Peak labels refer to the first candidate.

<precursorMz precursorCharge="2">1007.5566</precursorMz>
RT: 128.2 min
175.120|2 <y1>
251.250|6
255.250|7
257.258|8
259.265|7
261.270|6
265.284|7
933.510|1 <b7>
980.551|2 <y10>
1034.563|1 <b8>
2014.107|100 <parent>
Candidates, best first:
1. [+304.2071]-AAAAC[+57.0215]ALTPGPLADLAAR: about even
Precursor neutral mass: 2013.099 Da

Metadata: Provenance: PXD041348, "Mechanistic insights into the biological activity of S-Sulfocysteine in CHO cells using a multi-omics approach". The sample comes from Cricetulus griseus. Protease: trypsin. Acquired on timsTOF Pro.